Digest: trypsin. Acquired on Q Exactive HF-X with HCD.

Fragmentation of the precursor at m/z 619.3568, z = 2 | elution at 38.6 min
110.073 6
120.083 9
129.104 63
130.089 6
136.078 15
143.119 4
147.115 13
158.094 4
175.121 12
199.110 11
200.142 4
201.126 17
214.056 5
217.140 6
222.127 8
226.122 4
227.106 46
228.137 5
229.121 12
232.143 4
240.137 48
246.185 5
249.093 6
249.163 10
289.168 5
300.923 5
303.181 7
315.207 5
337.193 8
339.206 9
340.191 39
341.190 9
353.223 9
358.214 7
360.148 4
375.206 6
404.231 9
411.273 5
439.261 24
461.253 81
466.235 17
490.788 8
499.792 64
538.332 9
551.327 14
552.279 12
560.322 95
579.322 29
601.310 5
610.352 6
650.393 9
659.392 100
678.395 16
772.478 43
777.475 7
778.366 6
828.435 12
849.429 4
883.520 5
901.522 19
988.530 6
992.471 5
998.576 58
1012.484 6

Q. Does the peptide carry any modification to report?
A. Yes. Reportable: cyclisation to pyroglutamate on the N-terminus.

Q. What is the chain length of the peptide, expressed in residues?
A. It contains 12 residues.

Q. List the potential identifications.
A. (pyro)-QKPEIVVGTAGR
Certainty: very high, 99%
Lower-ranked matches: nothing close

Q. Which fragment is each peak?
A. 158.094 = y1-NH3, 175.121 = y1, 199.110 = int PE-CO, 222.127 = b2-H2O, 227.106 = int PE, 232.143 = y2, 240.137 = b2, 303.181 = y3, 337.193 = b3, 340.191 = int PEI, 404.231 = y4, 439.261 = int PEIV, 461.253 = y5, 466.235 = b4, 490.788 = y10-H2O++, 499.792 = y10++, 538.332 = int PEIVV, 551.327 = a5, 560.322 = y6, 579.322 = b5, 610.352 = p-H2O++, 650.393 = a6, 659.392 = y7, 678.395 = b6, 772.478 = y8, 901.522 = y9, 998.576 = y10

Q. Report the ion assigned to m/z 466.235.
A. That's b4 at m/z 466.235, in other words the first 4 residues (QKPE), charge 1+.

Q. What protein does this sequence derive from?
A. DEAD/DEAH box helicase (RAK27_08325, A0AAW9K1C6, Carnobacterium maltaromaticum), residues 113 to 124.

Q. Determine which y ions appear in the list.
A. y1, y2, y3, y4, y5, y6, y7, y8, y9 and y10.